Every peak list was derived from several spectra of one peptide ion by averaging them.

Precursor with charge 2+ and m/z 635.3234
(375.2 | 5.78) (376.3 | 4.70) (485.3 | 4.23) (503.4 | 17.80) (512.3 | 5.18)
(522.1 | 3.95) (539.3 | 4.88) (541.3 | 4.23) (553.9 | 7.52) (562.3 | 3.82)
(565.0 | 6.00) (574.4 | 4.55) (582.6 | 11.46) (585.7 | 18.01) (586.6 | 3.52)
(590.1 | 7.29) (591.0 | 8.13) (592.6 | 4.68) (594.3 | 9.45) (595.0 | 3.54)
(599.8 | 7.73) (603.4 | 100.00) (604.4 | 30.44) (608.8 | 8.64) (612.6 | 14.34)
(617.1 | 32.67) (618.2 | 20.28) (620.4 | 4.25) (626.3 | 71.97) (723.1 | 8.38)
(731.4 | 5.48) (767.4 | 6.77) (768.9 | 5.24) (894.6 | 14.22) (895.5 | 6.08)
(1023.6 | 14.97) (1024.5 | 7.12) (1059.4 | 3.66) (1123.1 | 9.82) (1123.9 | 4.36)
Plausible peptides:
1. VM[Oxidation]EYIDKLDK 99%
Molecular formula: C56H92N12O19S; Cleavages seen: 6 of 9; Source protein: Probable clathrin heavy chain (chc1, Q10161); Location: 1036-1045; Residues whose order the peaks leave open: I5-D6, L8-K10
Matched peaks: 626.3 [p-H2O(2+)], 585.7 [y9(2+)], 503.4 [y4], 1023.6 [y8], 894.6 [y7], 1024.5 [y8 iso1], 767.4 [b6], 895.5 [b7], 375.2 [y3], 731.4 [y6], 512.3 [y8(2+)], 539.3 [b4], 485.3 [y4-H2O]

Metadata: This sample is of Schizosaccharomyces pombe origin. MS2 fragmentation method: CID. The fragment scans are low resolution (about ±0.5 m/z).